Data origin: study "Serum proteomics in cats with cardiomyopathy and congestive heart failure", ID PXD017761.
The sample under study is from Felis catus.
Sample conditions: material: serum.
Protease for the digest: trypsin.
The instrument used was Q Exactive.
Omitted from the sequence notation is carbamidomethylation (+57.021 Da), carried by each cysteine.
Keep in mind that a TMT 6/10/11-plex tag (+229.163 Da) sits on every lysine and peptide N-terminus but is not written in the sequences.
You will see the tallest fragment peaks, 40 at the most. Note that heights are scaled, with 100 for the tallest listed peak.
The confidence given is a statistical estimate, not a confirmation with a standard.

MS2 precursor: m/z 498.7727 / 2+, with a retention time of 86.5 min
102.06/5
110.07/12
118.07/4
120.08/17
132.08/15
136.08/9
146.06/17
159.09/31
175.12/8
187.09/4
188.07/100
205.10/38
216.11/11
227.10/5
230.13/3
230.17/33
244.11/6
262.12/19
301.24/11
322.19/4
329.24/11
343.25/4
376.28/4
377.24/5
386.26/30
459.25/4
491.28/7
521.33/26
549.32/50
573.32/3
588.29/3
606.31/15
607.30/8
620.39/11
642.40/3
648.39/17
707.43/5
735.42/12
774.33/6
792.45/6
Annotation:
205.10	y1
262.12	y2
329.24	b1
386.26	b2
549.32	b3
648.39	b4
735.42	b5
792.45	b6
187.09	y1-18
244.11	y2-18
301.24	a1
521.33	a3
620.39	a4
707.43	a5
136.08	Imm-Y
159.09	Imm-W
230.17	tag ion
Peptide call: VGYVSGW
Estimated probability: 0.99
Formula: C45[13C]4H70N9[15N]O12; Monoisotopic mass: 995.5279 Da; Intensity explained: 55%; Bonds covered: 6 of 6; Neutral mass: 995.531 Da; Termini: one end was not made by the enzyme; Order taken from the database: none